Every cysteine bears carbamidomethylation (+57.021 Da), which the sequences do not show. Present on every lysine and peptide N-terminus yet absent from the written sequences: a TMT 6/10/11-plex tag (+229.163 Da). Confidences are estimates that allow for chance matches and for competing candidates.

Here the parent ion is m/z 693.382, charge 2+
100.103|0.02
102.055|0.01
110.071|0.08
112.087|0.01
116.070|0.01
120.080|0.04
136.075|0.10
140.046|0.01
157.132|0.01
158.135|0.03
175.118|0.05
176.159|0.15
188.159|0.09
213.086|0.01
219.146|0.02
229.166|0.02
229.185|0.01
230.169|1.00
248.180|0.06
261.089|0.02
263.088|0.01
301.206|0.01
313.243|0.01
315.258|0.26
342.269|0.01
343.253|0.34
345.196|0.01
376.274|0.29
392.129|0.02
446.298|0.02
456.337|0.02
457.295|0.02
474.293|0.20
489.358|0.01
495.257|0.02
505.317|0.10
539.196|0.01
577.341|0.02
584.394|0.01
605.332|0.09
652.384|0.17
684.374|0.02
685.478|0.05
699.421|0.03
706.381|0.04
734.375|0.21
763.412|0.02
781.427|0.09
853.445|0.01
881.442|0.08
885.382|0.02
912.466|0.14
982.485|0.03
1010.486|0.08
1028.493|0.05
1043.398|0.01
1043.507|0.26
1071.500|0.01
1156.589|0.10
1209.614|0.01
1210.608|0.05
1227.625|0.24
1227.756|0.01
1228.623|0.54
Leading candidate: IMMEFEK (high)
PTMs: only the fixed ones; Chemical formula: C57[13C]8H106N10[15N]2O16S2; Calculated monoisotopic mass: 1384.7500 Da; Share of listed intensity explained: 65%; Backbone bonds with an ion: 6 of 6; Protein: Charged multivesicular body protein 2a (NEMVEDRAFT_v1g236739, A7RY62); Taxon: Nematostella vectensis; Measured neutral mass: 1384.749 Da; Residues whose order the peaks leave open: none
What each peak is:
102.055	immonium E
120.080	immonium F
230.169	cleaved tag
261.089	internal ME
263.088	internal MM
315.258	a1
343.253	b1
376.274	y1
392.129	internal MME
446.298	a2
474.293	b2
505.317	y2
539.196	internal MMEF
577.341	a3
605.332	b3
652.384	y3
684.374	prec-H2O^2
706.381	a4
734.375	b4
763.412	y4-H2O
781.427	y4
853.445	a5
881.442	b5
912.466	y5
982.485	a6
1010.486	b6
1043.507	y6

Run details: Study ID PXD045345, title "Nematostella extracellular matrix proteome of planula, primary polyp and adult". The sample was obtained from Nematostella vectensis. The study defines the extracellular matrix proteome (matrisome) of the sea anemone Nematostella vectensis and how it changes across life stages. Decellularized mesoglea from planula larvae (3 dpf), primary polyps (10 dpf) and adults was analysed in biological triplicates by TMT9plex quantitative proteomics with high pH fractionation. Recorded for this sample: material: decellularized mesoglea (extracellular matrix). Peptides were generated by digestion with trypsin. The spectra were recorded on Q Exactive.